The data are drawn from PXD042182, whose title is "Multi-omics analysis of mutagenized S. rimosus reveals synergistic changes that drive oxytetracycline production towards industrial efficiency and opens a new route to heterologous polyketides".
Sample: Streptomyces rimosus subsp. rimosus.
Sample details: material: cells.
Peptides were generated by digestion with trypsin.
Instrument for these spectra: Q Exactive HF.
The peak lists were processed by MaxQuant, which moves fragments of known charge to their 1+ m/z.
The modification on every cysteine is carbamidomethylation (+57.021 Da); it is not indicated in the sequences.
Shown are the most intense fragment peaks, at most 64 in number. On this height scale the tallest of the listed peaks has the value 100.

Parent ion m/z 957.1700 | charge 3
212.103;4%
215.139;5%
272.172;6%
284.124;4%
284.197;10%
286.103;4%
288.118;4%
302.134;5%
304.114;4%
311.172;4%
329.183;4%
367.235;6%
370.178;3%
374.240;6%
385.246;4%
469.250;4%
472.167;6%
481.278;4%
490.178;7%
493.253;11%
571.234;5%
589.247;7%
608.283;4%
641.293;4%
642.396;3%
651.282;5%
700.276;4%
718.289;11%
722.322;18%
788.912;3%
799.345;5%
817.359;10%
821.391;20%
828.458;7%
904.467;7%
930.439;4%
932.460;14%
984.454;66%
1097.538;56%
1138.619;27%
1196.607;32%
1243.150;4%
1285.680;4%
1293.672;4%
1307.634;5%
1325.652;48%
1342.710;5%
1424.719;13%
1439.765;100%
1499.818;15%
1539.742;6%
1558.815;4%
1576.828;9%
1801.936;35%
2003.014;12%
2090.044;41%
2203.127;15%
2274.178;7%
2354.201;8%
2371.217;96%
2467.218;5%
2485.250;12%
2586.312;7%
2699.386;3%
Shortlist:
- AVLTNPAISSNPQHPGFPNVGETIGVPR [very strong]
Mods: none
Precursor error: -0.0 ppm
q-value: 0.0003
Protein's organism: Streptomyces rimosus
Residues whose order the peaks leave open: A1-V2, S10-N11, P12-Q13, P18-V20, G21-E22, T23-V26, P27-R28
Explained peaks:
- int. NP, 212.103
- int. LT, 215.139
- y2, 272.172
- b3, 284.197
- int. GET, 288.118
- int. PNV, 311.172
- int. LTN, 329.183
- b4-H2O, 367.235
- b4, 385.246
- b5-H2O, 481.278
- y6, 642.396
- y15++, 788.912
- y8, 828.458
- y11, 1138.619
- y24++, 1243.150
- y12, 1285.680
- b13, 1293.672
- y13, 1342.710
- y14, 1439.765
- y15-H2O, 1558.815
- y15, 1576.828
- y17, 1801.936
- y19, 2003.014
- y20, 2090.044
- y21, 2203.127
- y22, 2274.178
- y23-NH3, 2354.201
- y23, 2371.217
- y24, 2485.250
- y25, 2586.312
- y26, 2699.386